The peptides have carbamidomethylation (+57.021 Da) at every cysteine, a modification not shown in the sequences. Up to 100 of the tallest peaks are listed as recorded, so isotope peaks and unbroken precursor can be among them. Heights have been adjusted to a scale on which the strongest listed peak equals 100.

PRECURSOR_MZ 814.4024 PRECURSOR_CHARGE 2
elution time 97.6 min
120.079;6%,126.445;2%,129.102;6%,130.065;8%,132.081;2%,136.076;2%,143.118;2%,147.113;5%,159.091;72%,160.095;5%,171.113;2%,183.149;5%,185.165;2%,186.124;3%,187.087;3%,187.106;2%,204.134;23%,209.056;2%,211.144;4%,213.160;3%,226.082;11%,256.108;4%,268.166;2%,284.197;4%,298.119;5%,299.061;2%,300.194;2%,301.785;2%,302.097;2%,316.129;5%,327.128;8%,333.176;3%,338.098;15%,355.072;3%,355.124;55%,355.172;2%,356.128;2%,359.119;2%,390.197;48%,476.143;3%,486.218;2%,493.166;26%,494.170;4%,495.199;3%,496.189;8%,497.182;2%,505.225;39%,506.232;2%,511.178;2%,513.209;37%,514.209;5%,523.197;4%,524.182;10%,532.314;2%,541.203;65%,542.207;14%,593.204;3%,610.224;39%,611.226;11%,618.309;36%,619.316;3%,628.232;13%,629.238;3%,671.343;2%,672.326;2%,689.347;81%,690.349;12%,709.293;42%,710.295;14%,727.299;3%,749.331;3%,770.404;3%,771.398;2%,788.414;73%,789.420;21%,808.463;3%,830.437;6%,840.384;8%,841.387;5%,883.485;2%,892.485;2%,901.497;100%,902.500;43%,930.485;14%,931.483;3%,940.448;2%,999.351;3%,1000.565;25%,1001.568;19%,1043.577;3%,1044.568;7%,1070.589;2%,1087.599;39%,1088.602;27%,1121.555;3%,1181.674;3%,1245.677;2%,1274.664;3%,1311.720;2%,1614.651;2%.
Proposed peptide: (-17.03)-QNEWSVIVALDGEGK
Match confidence: 99%
Molecular formula: C72H110N18O25
Theoretical neutral mass: 1626.7890 Da
Share of listed intensity explained: 87%
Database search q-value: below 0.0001
Source protein: alpha-glucosidase (SMACR_05780, A0A8S8ZEP9)
Taxon: Sordaria macrospora
Explained peaks: 147.113 -> y1 | 204.134 -> y2 | 333.176 -> y3 | 390.197 -> y4 | 505.225 -> y5 | 618.309 -> y6 | 689.347 -> y7 | 788.414 -> y8 | 901.497 -> y9 | 1000.565 -> y10 | 1087.599 -> y11 | 226.082 -> b2 | 355.124 -> b3 | 541.203 -> b4 | 628.232 -> b5 | 727.299 -> b6 | 840.384 -> b7 | 129.102 -> y1-18 | 186.124 -> y2-18 | 187.106 -> y2-17 | 672.326 -> y7-17 | 770.404 -> y8-18 | 883.485 -> y9-18 | 209.056 -> b2-17 | 338.098 -> b3-17 | 523.197 -> b4-18 | 524.182 -> b4-17 | 610.224 -> b5-18 | 709.293 -> b6-18 | 327.128 -> a3 | 513.209 -> a4 | 143.118 -> internal-VA-28 | 171.113 -> internal-VA | 185.165 -> internal-VI-28 | 213.160 -> internal-VI | 284.197 -> internal-IVA | 298.119 -> internal-EW-18 | 300.194 -> internal-SVI | 302.097 -> internal-DGE | 316.129 -> internal-EW | 359.119 -> internal-DGEG | 159.091 -> imm W | 160.095 -> imm W+i | 356.128 -> b3+i | 506.232 -> y5+i | 514.209 -> a4+i | 542.207 -> b4+i | 611.226 -> b5-18+i | 619.316 -> y6+i | 629.238 -> b5+i | 690.349 -> y7+i | 710.295 -> b6-18+i | 789.420 -> y8+i | 841.387 -> b7+i | 902.500 -> y9+i | 1001.568 -> y10+i | 1088.602 -> y11+i

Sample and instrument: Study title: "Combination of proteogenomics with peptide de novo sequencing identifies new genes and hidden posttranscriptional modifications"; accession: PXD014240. Sample: Sordaria macrospora. Recorded for this sample: strain: R19027 (wild type); genotype: wild type; genome: PRJNA391581; material: mycelium; time: 7 days; medium: BMM liquid medium; method: trypsin digestion, pH 8. Digestion protease: trypsin.